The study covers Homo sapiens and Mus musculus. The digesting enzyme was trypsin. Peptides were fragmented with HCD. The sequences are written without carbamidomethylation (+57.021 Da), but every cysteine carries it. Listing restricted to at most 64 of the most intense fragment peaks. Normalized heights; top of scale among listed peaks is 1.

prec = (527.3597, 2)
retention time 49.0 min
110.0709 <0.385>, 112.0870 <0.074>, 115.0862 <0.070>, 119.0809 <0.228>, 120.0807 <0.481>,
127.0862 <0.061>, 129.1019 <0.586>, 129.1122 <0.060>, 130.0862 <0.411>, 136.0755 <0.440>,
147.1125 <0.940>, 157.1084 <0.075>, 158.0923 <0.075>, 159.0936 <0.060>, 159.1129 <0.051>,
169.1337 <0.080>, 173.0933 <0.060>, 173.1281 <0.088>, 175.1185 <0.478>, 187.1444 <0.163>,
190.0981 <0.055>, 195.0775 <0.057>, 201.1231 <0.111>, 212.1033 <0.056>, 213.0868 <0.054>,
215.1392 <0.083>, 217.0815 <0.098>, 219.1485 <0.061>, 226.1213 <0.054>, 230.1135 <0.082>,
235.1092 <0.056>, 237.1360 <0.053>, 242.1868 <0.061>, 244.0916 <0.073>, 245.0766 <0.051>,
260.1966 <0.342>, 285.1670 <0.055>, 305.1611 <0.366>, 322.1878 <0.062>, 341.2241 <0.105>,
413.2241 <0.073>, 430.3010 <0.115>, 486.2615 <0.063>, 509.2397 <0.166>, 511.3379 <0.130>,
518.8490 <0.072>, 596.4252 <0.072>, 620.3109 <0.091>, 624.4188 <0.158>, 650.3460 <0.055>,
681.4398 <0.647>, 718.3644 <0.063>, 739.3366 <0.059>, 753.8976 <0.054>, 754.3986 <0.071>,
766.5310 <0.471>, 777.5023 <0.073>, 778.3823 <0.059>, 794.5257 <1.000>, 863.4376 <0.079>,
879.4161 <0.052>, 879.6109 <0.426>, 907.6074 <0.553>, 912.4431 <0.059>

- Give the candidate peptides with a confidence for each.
  #1 RQLLIGLLK	near certain, 99%

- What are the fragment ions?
  794.5257  b7
147.1125  y1
681.4398  b6
129.1019  y1-H2O
907.6074  b8
766.5310  a7
879.6109  a8
130.0862  y1-NH3
260.1966  y2
624.4188  b5
511.3379  b4
430.3010  y4
341.2241  b6^2+
112.0870  R-NH3 immonium
777.5023  b7-NH3
518.8490  precursor-NH3^2+
596.4252  a5
242.1868  y2-H2O
129.1122  a1
285.1670  b2

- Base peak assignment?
  The signal at m/z 794.5257 is annotated b7: the first 7 residues (RQLLIGL), charge 1+.

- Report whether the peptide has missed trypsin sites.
  Cleavage did not occur after R1; the total is 1.

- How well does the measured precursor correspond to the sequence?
  The error is -2.0 ppm, given a calculated m/z of 527.3608.

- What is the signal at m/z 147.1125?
  It is y1 at m/z 147.1125: the last residue (K), charge 1+.